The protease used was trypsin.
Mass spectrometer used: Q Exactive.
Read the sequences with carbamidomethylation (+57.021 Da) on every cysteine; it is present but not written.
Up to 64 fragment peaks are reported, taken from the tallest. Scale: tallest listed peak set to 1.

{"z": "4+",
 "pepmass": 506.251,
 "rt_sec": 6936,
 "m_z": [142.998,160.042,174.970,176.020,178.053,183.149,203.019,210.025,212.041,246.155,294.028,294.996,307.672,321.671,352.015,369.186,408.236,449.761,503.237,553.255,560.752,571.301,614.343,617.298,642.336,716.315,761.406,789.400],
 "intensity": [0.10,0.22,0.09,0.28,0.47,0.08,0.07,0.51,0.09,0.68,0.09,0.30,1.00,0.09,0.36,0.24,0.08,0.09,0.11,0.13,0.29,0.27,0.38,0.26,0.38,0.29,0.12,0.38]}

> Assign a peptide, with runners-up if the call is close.
RPPGYAFLDFEDPRDAR - firm

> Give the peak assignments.
246.155: y2
614.343: y5
307.672: y5²⁺
503.237: y8²⁺
560.752: y9²⁺
617.298: y10²⁺
408.236: b4
571.301: b5
642.336: b6
321.671: b6²⁺
789.400: b7
761.406: a7
369.186: int(DPR)

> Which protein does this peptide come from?
Serine/arginine-rich splicing factor RSZ22 (RSZ22, O81126), residues 36 to 52 (not unique: other genes encoding it, 1).